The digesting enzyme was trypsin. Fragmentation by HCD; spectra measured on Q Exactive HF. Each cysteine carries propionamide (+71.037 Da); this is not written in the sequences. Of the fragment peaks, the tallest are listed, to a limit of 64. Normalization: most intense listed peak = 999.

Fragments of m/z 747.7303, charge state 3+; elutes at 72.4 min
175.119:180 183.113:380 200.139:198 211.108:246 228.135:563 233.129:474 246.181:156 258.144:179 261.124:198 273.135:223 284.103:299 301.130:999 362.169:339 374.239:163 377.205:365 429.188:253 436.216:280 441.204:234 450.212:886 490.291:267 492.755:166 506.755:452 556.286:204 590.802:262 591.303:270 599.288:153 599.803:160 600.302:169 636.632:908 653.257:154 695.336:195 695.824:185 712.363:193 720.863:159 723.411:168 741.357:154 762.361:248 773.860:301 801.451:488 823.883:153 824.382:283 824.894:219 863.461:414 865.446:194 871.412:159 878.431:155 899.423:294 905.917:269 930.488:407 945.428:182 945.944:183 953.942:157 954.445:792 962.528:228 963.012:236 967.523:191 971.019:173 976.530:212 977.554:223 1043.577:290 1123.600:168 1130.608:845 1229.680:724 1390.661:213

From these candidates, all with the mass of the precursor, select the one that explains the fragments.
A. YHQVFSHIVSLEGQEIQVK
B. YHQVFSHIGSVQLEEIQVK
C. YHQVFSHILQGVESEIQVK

A, that is, YHQVFSHIVSLEGQEIQVK.

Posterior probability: 99%
Assignments: y2 246.181, y3 374.239, y7 801.451, y8 930.488, y9 1043.577, y10 1130.608, y11 1229.680, y17(2+) 971.019, b2 301.130, b3 429.188, b6 762.361, b7 899.423, b7(2+) 450.212, b8(2+) 506.755, b9(2+) 556.286, b10(2+) 599.803, b12(2+) 720.863, y17-17(2+) 962.528, b7-18(2+) 441.204, b10-18(2+) 590.802, b12-17(2+) 712.363, a2 273.135, internal-QV-28 200.139, internal-QV 228.135, b10-18(2+) iso1 591.303, b10(2+) iso1 600.302